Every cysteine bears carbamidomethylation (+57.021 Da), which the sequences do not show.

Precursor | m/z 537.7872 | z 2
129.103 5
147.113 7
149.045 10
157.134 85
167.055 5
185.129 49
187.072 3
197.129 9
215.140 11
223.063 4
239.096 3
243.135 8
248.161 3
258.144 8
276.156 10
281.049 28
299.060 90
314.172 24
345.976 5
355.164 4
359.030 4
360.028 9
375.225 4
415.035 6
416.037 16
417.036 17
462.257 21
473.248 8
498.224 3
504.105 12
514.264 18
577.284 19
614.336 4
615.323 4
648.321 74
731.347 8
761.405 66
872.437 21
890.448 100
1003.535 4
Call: ALEIADSVEK
Probability: 0.99
Modifications: none
Chemical formula: C46H79N11O18
Matched intensity: 66%
Backbone bonds with an ion: 9 of 9
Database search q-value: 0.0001
From protein: Insulin-degrading enzyme (LOC113505516, A0A7E5WU41)
Location: 728-737
Peak assignments: y8 (890.448), a2 (157.134), y6 (648.321), y7 (761.405), b2 (185.129), b3 (314.172), y8-H2O (872.437), y4 (462.257), y5 (577.284), internal LE-CO (215.140), y2 (276.156), y2-H2O (258.144), internal LE (243.135), y1 (147.113), y1-H2O (129.103), y3 (375.225), y9 (1003.535), internal AD (187.072)

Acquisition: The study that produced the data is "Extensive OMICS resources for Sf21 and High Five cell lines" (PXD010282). Species in the dataset: Spodoptera frugiperda and Trichoplusia ni. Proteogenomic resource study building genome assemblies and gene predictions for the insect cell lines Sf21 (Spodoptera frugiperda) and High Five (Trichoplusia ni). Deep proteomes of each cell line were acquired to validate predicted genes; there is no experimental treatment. Conditions of this sample: strain: High Five; material: cells; extract: tryptic peptides, high pH reversed-phase prefractionated; method: MaxQuant Andromeda peak list, HCD FTMS. Digestion of the proteins employed trypsin. Multiply charged fragments may be listed at their singly charged m/z, since the data were charge-deconvoluted.